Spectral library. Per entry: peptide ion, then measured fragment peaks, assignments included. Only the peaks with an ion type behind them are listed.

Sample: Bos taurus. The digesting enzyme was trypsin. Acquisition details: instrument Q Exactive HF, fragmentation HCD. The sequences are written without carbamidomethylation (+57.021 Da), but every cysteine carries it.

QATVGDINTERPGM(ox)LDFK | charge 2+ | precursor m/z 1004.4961
147.111|0.04 y1
200.103|0.08 b2
283.139|0.07 b3-H2O
294.181|0.39 y2
301.151|0.09 b3
382.207|0.07 b4-H2O
383.190|0.04 b4-NH3
409.207|0.04 y3
554.259|0.07 b6-H2O
555.241|0.04 b6-NH3
572.268|0.06 b6
718.868|0.05 y12^2
719.364|0.05 y12^2+i
759.399|0.04 y7-CH4SO
804.882|0.06 y14^2
823.404|0.10 y7
854.421|0.07 y15^2
872.944|0.05 y16-CH4SO^2
904.950|0.09 y16^2
972.495|0.42 precursor-CH4SO^2
979.502|0.05 y8
995.491|0.38 precursor-H2O^2
995.984|1.00 precursor-NH3^2
1168.558|0.04 b11-NH3
1185.584|0.08 b11
1209.592|0.03 y10
1323.624|0.10 y11
1436.708|0.09 y12
1544.777|0.08 y14-CH4SO
1551.740|0.04 y13
1608.777|0.15 y14
1697.788|0.08 b16-NH3
1707.838|0.05 y15
1714.804|0.11 b16
Match probability: 0.99